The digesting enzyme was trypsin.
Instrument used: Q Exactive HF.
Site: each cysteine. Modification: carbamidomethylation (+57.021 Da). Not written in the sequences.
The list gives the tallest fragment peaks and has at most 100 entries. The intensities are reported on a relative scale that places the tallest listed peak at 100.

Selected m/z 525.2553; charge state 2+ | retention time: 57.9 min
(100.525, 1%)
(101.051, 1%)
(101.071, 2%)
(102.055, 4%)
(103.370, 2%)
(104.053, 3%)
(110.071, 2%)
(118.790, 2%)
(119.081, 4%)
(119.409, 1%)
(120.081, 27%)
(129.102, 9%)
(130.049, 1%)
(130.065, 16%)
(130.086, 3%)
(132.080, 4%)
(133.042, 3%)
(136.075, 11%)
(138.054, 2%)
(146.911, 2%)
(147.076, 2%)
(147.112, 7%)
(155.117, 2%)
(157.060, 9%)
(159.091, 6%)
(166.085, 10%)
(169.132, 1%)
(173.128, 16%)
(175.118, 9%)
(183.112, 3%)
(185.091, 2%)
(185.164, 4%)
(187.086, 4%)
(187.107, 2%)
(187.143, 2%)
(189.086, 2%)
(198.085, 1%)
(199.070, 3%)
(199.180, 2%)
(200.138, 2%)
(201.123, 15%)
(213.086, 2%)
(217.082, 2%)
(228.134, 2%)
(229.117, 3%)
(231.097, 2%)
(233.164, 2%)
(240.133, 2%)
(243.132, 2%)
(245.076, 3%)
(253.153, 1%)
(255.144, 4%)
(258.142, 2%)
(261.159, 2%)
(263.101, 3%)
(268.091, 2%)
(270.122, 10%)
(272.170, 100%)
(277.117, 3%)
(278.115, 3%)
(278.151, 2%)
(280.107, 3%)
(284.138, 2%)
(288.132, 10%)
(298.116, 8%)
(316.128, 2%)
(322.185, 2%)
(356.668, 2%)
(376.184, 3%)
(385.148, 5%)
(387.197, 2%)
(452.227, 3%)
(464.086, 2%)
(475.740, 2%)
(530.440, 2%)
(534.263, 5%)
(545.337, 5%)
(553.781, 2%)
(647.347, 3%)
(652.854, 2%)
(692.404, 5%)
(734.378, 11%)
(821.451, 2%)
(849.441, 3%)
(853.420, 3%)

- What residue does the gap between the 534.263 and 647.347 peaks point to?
  A difference of 113.084 is observed; it matches leucine or isoleucine (L/I), residue mass 113.084.

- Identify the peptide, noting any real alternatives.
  {"EWSIFDPR": "secure, 99%"}

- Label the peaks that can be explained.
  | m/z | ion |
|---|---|
| 102.055 | a(1) |
| 120.081 | immonium F |
| 159.091 | immonium W |
| 173.128 | int(SI-CO) |
| 175.118 | y(1) |
| 183.112 | int(SI-H2O) |
| 185.091 | int(DP-CO) |
| 201.123 | int(SI) |
| 213.086 | int(DP) |
| 233.164 | int(IF-CO) |
| 255.144 | y(2)-NH3 |
| 261.159 | int(IF) |
| 263.101 | int(FD) |
| 272.170 | y(2) |
| 288.132 | a(2) |
| 298.116 | b(2)-H2O |
| 316.128 | b(2) |
| 376.184 | int(IFD) |
| 385.148 | b(3)-H2O |
| 387.197 | y(3) |
| 534.263 | y(4) |
| 647.347 | y(5) |
| 734.378 | y(6) |

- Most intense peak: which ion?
  m/z 272.170 corresponds to y(2), i.e. the last 2 residues (PR), charge 1+.

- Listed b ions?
  b2.

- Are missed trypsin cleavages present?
  No, none.

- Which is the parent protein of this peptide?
  NADH dehydrogenase [ubiquinone] 1 alpha subcomplex subunit 9, mitochondrial (LOC116308660, A0A6P8JF47, Actinia tenebrosa), residues 299 to 306.